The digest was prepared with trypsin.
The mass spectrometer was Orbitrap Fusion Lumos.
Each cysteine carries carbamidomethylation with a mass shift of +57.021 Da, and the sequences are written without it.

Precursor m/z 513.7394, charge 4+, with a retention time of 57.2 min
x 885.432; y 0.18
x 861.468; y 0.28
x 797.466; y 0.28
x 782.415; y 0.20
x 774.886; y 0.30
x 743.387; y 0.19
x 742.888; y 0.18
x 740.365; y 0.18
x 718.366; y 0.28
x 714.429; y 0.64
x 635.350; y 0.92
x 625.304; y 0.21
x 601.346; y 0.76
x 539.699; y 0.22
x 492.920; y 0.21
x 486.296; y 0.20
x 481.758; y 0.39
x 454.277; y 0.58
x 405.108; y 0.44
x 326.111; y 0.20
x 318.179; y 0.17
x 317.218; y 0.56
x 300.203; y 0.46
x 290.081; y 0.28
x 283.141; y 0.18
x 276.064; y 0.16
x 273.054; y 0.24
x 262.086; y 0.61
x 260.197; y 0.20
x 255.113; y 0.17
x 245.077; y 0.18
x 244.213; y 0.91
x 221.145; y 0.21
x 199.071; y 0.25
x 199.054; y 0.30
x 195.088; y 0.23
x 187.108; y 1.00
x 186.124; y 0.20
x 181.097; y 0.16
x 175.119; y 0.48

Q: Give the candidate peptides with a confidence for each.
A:
#1 CEDVNGKDCLM[+15.9949]IFHGLK [99%]

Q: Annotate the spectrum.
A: 260.197: y2, 262.086: a2, 290.081: b2, 317.218: y3, 405.108: b3, 454.277: y4, 539.699: b9^2+, 601.346: y5, 625.304: y10^2+, 714.429: y6, 742.888: y13-CH4SO^2+, 743.387: y13-CH4SO^2+ 13C, 774.886: y13^2+, 797.466: y7-CH4SO, 861.468: y7